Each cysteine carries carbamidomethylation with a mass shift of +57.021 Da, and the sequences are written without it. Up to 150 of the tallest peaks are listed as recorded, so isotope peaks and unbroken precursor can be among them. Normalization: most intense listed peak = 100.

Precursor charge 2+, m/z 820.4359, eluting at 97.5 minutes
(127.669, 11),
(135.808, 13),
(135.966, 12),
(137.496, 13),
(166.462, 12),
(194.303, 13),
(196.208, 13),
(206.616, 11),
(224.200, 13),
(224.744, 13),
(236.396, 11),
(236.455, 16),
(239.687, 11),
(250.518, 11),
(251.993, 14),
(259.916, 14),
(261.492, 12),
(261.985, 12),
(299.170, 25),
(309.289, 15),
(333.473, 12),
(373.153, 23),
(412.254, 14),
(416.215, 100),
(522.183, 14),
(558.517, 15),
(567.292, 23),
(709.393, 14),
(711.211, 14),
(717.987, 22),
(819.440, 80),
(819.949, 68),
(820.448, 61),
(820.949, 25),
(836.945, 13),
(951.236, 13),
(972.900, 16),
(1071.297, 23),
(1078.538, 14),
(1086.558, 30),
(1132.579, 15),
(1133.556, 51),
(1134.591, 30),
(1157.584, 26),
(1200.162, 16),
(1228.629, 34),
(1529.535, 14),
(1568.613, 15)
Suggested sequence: ALNIAANK[Succinyl]NTIPGDK (prob. 0.40)
Observed mass: 1638.857 Da
Peak labels:
416.22	y4
1086.56	y9
1157.58	y10
1228.63	y11
299.17	b3
412.25	b4

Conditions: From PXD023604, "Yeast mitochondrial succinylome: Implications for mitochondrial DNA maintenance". Organism of origin: Saccharomyces cerevisiae. The study maps lysine succinylation of proteins in purified mitochondria of Saccharomyces cerevisiae. Mitoplasts from wild type and an LSC1 deletion strain (succinyl-CoA ligase subunit) were analysed in biological triplicates, with anti-succinyllysine enrichment and a protein background aliquot. Sample conditions: material: mitochondria (mitoplasts); genotype: wild type; extract: anti-succinyllysine enrichment. The digestion used trypsin. Which instrument and fragmentation? LTQ Orbitrap Elite and HCD.